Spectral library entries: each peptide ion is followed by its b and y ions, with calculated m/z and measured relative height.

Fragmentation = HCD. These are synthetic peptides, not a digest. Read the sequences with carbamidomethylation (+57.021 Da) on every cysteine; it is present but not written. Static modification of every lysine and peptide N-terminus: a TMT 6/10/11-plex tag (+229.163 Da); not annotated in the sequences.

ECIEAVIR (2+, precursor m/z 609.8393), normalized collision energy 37
> 175.119/92 <y1>
> 288.203/17 <y2>
> 359.213/18 <b1>
> 387.271/6 <y3>
> 458.309/42 <y4>
> 519.243/23 <b2>
> 632.328/21 <b3>
> 700.435/6 <y6>
> 761.370/52 <b4>
> 832.407/100 <b5>
> 860.466/21 <y7>
> 931.476/69 <b6>
> 1044.560/22 <b7>

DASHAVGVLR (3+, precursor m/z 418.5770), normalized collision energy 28
> 175.119/9 <y1>
> 272.184/1 <y5^2>
> 288.203/2 <y2>
> 320.666/100 <b4^2>
> 345.197/4 <b1>
> 356.185/49 <b5^2>
> 376.232/6 <y7^2>
> 387.271/3 <y3>
> 405.719/7 <b6^2>
> 416.234/6 <b2>
> 434.230/9 <b7^2>
> 444.293/46 <y4>
> 455.267/2 <y9^2>
> 483.764/2 <b8^2>
> 503.266/38 <b3>
> 543.361/42 <y5>
> 614.398/30 <y6>
> 640.325/4 <b4>
> 711.362/1 <b5>

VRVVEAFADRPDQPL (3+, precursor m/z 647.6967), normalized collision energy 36
> 132.102/5 <y1>
> 229.155/100 <y2>
> 243.174/20 <b2^2>
> 292.708/5 <b3^2>
> 329.239/5 <b1>
> 342.242/8 <b4^2>
> 406.763/40 <b5^2>
> 442.282/18 <b6^2>
> 515.816/23 <b7^2>
> 551.335/18 <b8^2>
> 569.293/3 <y5>
> 608.848/50 <b9^2>
> 686.899/5 <b10^2>
> 725.394/12 <y6>
> 792.938/47 <b12^2>
> 812.519/5 <b5>
> 840.421/8 <y7>
> 856.968/20 <b13^2>
> 883.556/5 <b6>
> 911.458/10 <y8>
> 1058.526/5 <y9>
> 1129.564/8 <y10>
> 1216.689/5 <b9>

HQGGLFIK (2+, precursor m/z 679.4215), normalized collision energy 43
> 305.169/4 <b4^2>
> 367.229/98 <b1>
> 376.276/100 <y1>
> 489.360/40 <y2>
> 495.288/36 <b2>
> 552.309/16 <b3>
> 609.331/37 <b4>
> 636.428/31 <y3>
> 722.415/32 <b5>
> 749.512/6 <y4>
> 806.534/8 <y5>
> 863.555/19 <y6>
> 869.483/21 <b6>
> 982.567/6 <b7>
> 991.614/11 <y7>

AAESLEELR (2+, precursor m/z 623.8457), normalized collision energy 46
> 175.119/100 <y1>
> 288.203/74 <y2>
> 301.207/40 <b1>
> 372.244/30 <b2>
> 417.246/16 <y3>
> 501.287/60 <b3>
> 546.288/5 <y4>
> 588.319/84 <b4>
> 659.372/3 <y5>
> 701.403/28 <b5>
> 746.404/12 <y6>
> 830.446/22 <b6>
> 875.447/2 <y7>
> 946.484/5 <y8>
> 959.488/5 <b7>

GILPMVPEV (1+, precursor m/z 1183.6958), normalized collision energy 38
> 247.129/1 <y2>
> 287.192/36 <b1>
> 344.182/18 <y3>
> 400.276/98 <b2>
> 443.250/2 <y4>
> 513.360/100 <b3>
> 610.413/20 <b4>
> 741.453/49 <b5>
> 840.521/8 <b6>

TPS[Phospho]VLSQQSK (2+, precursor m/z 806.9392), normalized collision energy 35
> 331.218/100 <b1>
> 376.276/42 <y1>
> 463.308/29 <y2>
> 591.366/21 <y3>
> 719.425/13 <y4>
> 806.457/81 <y5>
> 919.541/18 <y6>
> 1018.609/8 <y7>